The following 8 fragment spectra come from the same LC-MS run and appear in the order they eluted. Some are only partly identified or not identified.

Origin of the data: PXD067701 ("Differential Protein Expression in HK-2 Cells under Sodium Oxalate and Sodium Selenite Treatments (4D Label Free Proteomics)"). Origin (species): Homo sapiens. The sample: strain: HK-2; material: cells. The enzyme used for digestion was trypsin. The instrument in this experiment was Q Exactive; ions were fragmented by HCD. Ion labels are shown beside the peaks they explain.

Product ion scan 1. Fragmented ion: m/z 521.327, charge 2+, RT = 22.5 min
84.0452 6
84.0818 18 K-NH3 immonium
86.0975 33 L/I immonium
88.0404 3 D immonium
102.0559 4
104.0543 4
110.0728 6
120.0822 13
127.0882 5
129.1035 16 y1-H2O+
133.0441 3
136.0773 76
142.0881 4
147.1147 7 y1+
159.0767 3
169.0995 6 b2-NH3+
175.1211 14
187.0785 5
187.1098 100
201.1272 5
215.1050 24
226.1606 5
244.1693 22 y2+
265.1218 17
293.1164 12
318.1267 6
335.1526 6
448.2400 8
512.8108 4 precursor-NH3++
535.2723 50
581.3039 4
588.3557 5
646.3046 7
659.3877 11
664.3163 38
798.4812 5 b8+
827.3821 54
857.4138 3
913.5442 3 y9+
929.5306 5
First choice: KGDVVVSLPK (confidence 0.30) / anything else (confidence 0.70)
Precursor neutral mass: 1040.639 Da

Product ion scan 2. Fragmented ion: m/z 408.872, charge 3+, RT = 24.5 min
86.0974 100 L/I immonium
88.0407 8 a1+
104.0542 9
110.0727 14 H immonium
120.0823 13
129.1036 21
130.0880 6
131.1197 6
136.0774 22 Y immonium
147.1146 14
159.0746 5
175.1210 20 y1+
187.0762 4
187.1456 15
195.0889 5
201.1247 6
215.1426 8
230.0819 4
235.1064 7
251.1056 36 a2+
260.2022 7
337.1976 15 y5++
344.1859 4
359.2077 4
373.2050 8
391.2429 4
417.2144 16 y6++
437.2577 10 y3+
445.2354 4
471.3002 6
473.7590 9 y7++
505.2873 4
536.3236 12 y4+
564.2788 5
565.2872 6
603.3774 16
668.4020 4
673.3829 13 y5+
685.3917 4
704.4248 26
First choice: DYLC[Carbamidomethyl]HVYVR (confidence 0.99)
Elemental formula: C55H81N15O15S | Source protein: Synaptobrevin homolog YKT6 (YKT6, O15498) | Precursor neutral mass: 1223.594 Da

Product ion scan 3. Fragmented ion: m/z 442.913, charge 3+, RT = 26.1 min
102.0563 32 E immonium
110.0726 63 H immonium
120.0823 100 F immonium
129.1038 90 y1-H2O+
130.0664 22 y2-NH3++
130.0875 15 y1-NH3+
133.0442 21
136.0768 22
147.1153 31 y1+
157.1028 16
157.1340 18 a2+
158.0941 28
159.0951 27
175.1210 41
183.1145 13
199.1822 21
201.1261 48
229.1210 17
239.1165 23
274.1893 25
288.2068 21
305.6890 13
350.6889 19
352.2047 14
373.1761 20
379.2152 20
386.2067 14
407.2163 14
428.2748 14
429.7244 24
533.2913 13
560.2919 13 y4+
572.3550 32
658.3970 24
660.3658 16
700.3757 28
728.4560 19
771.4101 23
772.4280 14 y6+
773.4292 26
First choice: IAPEGSLVFHEK (confidence 0.35) / anything else (confidence 0.65)
Precursor neutral mass: 1325.717 Da

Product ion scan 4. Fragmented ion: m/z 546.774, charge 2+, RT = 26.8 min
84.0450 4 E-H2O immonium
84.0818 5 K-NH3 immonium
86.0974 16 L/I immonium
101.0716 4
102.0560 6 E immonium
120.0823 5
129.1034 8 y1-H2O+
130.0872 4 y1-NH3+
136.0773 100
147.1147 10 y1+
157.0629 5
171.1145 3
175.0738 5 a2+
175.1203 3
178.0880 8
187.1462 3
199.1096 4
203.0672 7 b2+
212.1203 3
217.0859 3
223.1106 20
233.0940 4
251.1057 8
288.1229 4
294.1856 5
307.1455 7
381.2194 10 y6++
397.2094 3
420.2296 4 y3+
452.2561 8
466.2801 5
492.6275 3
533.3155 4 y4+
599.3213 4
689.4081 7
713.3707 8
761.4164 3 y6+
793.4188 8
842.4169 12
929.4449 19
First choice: SDEDILC[Carbamidomethyl]LK (confidence 0.98)
Elemental formula: C45H77N11O18S | Source protein: Transcription elongation factor SPT6 (SUPT6H, Q7KZ85) | Precursor neutral mass: 1091.533 Da

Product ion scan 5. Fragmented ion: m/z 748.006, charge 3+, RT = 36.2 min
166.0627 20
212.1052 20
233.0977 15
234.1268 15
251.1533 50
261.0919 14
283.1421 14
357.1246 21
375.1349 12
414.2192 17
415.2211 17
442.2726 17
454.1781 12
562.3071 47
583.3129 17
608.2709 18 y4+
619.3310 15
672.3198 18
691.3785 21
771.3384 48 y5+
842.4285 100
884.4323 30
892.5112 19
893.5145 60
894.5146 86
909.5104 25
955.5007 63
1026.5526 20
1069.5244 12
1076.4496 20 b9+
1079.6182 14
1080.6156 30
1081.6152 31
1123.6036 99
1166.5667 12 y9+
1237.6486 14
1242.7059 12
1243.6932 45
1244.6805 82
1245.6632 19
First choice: PKPEC[Carbamidomethyl]EGYDPNALYC[Carbamidomethyl]IC[Carbamidomethyl]R (confidence 0.60) / anything else (confidence 0.40)
Precursor neutral mass: 2240.996 Da

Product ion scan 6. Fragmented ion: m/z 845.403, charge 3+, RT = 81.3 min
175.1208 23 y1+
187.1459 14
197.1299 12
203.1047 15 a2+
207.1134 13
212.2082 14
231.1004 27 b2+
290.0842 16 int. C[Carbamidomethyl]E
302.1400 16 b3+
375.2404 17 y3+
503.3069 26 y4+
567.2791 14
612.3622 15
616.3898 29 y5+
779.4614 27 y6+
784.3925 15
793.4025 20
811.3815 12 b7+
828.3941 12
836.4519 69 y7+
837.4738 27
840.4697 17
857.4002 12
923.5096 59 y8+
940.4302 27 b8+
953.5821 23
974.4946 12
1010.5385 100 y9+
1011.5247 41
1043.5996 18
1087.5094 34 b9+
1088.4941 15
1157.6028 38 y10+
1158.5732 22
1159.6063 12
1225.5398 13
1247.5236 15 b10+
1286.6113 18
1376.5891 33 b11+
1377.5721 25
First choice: TEAVLHC[Carbamidomethyl]EFC[Carbamidomethyl]EFSSGYIQSIR with an M+1 precursor (confidence 0.99)
Elemental formula: C110H165N29O36S2 | Source protein: Zinc finger protein 462 (ZNF462, Q96JM2) | Precursor neutral mass: 2533.187 Da (M+1 peak)

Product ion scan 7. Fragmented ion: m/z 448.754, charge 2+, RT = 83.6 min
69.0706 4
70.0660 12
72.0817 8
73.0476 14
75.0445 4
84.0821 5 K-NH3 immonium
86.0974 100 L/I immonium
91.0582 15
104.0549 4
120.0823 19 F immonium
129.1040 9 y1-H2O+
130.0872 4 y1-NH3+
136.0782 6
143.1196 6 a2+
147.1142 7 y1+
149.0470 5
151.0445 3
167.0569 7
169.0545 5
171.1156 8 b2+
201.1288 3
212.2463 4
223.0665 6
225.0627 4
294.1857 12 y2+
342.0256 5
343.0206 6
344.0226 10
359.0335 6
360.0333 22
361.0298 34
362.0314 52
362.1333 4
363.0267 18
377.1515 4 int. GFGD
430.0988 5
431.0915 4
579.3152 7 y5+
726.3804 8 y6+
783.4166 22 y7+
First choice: IGFGDIFK (confidence 0.98)
Elemental formula: C44H65N9O11 | Source protein: CD2-associated protein (CD2AP, Q9Y5K6) | Precursor neutral mass: 895.493 Da

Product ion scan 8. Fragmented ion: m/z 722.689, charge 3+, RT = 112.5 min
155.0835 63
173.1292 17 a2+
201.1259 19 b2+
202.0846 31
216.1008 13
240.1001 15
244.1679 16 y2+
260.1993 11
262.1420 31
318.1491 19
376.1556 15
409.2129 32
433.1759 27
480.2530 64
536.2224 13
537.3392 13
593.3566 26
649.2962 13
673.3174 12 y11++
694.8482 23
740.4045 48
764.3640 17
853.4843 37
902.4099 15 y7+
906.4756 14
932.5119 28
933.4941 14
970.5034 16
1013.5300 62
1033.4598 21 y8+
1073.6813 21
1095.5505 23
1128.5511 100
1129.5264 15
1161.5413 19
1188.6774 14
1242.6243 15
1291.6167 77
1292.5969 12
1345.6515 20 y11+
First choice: ISQYSEIAIQMMMHMQPK (confidence 0.80) / anything else (confidence 0.20)
Precursor neutral mass: 2165.045 Da